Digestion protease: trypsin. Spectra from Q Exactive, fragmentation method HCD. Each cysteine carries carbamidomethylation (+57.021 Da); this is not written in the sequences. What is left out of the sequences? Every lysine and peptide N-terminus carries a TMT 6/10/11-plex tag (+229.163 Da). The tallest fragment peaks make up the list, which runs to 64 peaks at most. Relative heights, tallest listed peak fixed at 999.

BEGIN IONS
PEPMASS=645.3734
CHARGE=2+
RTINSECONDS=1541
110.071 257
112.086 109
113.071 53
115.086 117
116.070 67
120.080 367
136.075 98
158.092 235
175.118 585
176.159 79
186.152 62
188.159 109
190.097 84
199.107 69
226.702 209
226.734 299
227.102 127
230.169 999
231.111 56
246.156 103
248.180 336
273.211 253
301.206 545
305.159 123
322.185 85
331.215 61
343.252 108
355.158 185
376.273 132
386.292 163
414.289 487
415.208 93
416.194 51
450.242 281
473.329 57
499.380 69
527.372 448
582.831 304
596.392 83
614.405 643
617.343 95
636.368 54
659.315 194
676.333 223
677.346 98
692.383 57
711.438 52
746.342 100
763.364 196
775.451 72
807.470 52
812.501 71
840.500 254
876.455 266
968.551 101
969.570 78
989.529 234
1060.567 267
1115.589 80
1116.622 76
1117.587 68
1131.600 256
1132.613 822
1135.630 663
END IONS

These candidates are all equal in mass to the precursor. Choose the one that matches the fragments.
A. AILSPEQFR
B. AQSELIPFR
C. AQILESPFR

A
b and y ion matches: 13 for A, 6 for B and 6 for C.

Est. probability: 0.99
Interpreted peaks: 175.12 [y1]; 322.19 [y2]; 450.24 [y3]; 676.33 [y5]; 763.36 [y6]; 876.46 [y7]; 989.53 [y8]; 301.21 [b1]; 414.29 [b2]; 527.37 [b3]; 614.41 [b4]; 840.50 [b6]; 968.55 [b7]; 158.09 [y1-NH3]; 305.16 [y2-NH3]; 659.32 [y5-NH3]; 746.34 [y6-NH3]; 596.39 [b4-H2O]; 273.21 [a1]; 386.29 [a2]; 499.38 [a3]; 812.50 [a6]; 636.37 [prec-H2O++]; 199.11 [int PE-CO]; 227.10 [int PE]; 355.16 [int PEQ]; 112.09 [imm(R-NH3)]; 120.08 [imm(F)]; 230.17 [tag ion]; 677.35 [y5 13C]; 969.57 [b7 13C]